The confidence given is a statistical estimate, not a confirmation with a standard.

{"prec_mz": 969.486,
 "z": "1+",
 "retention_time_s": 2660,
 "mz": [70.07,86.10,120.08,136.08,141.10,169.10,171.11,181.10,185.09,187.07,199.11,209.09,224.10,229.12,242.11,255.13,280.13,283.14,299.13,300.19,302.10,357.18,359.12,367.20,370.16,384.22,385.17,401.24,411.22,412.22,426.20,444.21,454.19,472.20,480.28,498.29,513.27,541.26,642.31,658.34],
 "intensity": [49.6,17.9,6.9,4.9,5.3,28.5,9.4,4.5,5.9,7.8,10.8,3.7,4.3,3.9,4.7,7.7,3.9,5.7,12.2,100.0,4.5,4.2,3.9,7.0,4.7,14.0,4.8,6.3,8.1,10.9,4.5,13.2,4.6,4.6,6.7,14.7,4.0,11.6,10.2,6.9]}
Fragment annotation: {"300.19": "y3 +PAL", "401.24": "y4 +T", "498.29": "y5 +P", "187.07": "b2 +GE", "302.10": "b3 +D", "359.12": "b4 +G", "472.20": "b5 +L", "480.28": "y5-18", "454.19": "b5-18", "444.21": "a5", "141.10": "int PA-28", "169.10": "int PA", "171.11": "int GL", "181.10": "int PT-18", "199.11": "int PT", "367.20": "int PTPA", "70.07": "imm(P)", "86.10": "imm(L/I)"}
Likeliest peptide: GEDGLPTPAL [confident]
PTMs: none
Formula: C42H68N10O16
Calculated monoisotopic mass: 968.4815 Da
Share of listed intensity explained: 67%
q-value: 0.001
Protein: Neuferricin (CYB5D2, Q8WUJ1)
Organism: Homo sapiens
Residues whose order the peaks leave open: G1-E2, P8-L10

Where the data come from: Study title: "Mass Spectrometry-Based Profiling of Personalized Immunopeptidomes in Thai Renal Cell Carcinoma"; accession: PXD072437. organism=Homo sapiens. Conditions of this sample: material: kidney tumour tissue; clinical group: renal cell carcinoma; extract: HLA class I immunopeptides (W6/32 immunoprecipitation); fraction: 4. No protease was used to prepare these peptides. Data were collected on Q Exactive HF.